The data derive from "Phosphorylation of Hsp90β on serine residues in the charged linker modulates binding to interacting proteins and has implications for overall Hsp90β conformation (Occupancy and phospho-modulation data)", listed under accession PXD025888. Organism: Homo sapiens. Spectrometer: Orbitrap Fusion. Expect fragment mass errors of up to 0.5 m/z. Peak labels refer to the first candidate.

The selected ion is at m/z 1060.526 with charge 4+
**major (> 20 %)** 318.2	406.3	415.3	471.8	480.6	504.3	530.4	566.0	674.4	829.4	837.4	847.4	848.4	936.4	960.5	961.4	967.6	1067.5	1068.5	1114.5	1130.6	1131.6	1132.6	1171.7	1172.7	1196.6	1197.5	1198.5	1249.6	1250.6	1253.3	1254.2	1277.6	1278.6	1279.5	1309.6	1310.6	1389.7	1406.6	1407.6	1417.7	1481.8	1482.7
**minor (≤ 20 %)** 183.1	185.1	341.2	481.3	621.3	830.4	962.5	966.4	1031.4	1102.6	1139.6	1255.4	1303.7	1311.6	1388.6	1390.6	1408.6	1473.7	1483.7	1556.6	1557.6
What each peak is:
318.2  y2
480.6  b8(2+)
504.3  y4
530.4  b9(2+)
566.0  b10(2+)
674.4  y6
829.4  b7-H2O
837.4  y7
847.4  b7
848.4  b7 M+1
960.5  b8
961.4  b8 M+1
966.4  y8
1067.5  y9
1068.5  y9 M+1
1102.6  a10
1114.5  y19-NH3(2+) or y19-H2O(2+)
1130.6  b10
1131.6  b10 M+1
1171.7  y20(2+)
1196.6  y10
1253.3  y21(2+)
1277.6  b11
1278.6  b11 M+1
1309.6  y11
1388.6  y12-H2O
1389.7  y24(2+) or y12-NH3
1406.6  y12
1481.8  y26(2+)
Best candidate: R[Label:13C(6)15N(4)]YSDLTTLVAFPSSSVYPTK[Label:13C(6)15N(2)]DEENNPLETEYGLSVYK[Label:13C(6)15N(2)]
Reliability: 0.99
Other contenders: nothing close
Elemental formula: C171[13C]18H286N36[15N]8O65 | Intensity explained: 57% | Backbone bonds with an ion: 16 of 36 | Source protein: DNA replication licensing factor MCM3 (MCM3, P25205) | Protein positions: 158-194 | Protein's organism: Homo sapiens | Measured neutral mass: 4238.075 Da